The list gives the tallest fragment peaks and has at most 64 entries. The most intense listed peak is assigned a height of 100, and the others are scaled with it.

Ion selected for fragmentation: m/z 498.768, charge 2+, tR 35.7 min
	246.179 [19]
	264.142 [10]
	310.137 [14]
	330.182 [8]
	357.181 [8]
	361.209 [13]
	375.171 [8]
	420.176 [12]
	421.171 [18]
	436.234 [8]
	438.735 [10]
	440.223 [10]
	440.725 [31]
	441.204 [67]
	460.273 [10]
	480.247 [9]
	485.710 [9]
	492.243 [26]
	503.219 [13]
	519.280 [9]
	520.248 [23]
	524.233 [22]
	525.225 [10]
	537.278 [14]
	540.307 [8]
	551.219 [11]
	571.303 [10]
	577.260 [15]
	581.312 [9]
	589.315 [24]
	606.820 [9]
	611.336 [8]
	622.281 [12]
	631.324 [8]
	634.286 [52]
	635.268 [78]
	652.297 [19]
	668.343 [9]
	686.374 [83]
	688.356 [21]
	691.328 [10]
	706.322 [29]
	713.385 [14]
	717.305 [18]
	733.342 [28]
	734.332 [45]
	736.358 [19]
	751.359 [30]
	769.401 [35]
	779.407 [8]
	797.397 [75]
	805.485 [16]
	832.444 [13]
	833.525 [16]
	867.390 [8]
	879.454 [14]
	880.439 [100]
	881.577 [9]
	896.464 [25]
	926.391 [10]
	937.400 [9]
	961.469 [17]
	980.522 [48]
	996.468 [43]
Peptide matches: {"VQT[-18.0106]PEVDVK": "90%"}
Modified residues: dehydration on T3 | Formula: C44H73N11O15 | Calculated mass: 995.5288 Da | Intensity explained: 33% | Backbone bonds with an ion: 6 of 8 | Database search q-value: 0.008 | Protein: Neuroblast differentiation-associated protein AHNAK (AHNAK, Q09666)
Fragment matches:
  246.179 y2
  310.137 int(T[-18.0106]PE)
  361.209 y3
  440.223 y8-H2O++
  440.725 y8-NH3++
  460.273 y4
  571.303 y5-H2O
  589.315 y5
  686.374 y6
  733.342 b7-H2O
  734.332 b7-NH3
  751.359 b7
  769.401 y7
  879.454 y8-H2O
  880.439 y8-NH3

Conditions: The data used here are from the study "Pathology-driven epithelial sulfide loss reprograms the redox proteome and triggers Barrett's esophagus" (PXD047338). The analysed material came from Homo sapiens. Conditions of this sample: material: esophageal biopsy. The proteins underwent trypsin digestion. Note that the instrument was timsTOF Pro 2.